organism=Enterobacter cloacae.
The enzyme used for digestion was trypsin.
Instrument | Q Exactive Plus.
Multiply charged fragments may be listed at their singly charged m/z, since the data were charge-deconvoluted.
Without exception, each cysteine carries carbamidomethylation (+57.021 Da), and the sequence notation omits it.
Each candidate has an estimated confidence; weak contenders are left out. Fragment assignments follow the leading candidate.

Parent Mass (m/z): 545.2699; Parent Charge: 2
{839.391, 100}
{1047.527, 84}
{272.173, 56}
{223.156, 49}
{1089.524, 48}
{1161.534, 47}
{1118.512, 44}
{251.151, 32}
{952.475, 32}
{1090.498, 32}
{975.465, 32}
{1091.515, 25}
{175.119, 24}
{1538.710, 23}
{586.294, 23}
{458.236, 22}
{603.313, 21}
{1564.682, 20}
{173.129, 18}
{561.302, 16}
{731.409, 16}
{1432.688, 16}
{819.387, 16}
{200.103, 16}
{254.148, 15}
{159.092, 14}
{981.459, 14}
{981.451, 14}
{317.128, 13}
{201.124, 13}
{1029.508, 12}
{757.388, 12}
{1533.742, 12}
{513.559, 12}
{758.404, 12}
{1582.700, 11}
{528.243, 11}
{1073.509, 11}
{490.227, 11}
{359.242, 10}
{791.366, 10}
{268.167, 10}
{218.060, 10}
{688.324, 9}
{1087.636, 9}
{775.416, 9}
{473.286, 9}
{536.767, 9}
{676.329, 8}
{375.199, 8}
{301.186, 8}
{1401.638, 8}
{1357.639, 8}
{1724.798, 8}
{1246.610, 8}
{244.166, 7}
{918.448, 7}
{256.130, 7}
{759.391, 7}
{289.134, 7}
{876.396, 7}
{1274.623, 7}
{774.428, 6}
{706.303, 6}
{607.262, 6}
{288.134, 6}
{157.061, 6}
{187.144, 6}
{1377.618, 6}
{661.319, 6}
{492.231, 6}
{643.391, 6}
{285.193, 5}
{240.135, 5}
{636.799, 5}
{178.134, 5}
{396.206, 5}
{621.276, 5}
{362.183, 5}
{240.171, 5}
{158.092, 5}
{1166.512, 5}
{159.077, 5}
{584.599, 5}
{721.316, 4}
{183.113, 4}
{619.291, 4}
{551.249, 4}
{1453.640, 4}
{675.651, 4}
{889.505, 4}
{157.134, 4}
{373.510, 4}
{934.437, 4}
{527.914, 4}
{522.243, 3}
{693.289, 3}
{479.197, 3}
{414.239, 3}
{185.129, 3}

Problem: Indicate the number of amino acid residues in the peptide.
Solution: Length: 9 residues.

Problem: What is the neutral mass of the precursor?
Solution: 1088.525 Da, the result of (m/z minus 1.00728) times 2.

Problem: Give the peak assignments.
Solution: 158.092 -> y1-NH3 | 175.119 -> y1 | 223.156 -> a2 | 251.151 -> b2 | 359.242 -> y3 | 396.206 -> b3-H2O | 561.302 -> y5 | 676.329 -> y6 | 839.391 -> y7 | 952.475 -> y8

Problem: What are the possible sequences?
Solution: HIYDSDALR
Confidence in the match: very high, 99%